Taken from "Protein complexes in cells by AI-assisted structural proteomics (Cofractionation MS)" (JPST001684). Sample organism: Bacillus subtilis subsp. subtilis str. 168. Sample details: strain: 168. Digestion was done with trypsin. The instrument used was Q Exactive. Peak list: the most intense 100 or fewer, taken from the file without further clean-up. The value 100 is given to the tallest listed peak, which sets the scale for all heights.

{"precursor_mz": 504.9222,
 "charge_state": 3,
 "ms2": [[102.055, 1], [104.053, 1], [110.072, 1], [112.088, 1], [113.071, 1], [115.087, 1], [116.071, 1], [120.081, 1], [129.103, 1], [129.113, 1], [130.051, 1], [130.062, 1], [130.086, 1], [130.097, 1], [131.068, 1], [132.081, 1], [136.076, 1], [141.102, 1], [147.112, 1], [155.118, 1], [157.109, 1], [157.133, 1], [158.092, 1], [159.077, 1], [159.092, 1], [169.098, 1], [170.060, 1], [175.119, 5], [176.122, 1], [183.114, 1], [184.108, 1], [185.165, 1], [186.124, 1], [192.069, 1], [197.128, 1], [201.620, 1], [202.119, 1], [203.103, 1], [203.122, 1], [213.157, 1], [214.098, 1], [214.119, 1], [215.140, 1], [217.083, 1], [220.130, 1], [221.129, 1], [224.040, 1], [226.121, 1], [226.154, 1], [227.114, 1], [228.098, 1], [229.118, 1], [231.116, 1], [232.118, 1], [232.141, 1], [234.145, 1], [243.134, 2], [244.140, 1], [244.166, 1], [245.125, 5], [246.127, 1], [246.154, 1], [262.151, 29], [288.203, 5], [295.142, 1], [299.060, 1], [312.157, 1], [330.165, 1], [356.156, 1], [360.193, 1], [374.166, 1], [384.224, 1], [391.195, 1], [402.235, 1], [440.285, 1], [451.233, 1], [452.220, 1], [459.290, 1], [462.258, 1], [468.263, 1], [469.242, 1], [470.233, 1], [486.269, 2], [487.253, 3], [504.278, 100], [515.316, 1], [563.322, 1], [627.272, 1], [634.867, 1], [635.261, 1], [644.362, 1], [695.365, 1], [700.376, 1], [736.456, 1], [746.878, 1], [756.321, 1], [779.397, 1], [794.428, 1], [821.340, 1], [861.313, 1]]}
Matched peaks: y1 (147.112) | y2 (234.145) | y4 (402.235) | y4^2 (201.620) | y5 (515.316) | y6 (644.362) | b6 (627.272) | b7 (756.321) | y1-H2O (129.103) | y1-NH3 (130.086) | y4-H2O (384.224) | a2 (184.108) | imm(E) (102.055)
Peptide: NPQTGEEIEIPASK
Conf.: 60%
Measured neutral mass: 1511.745 Da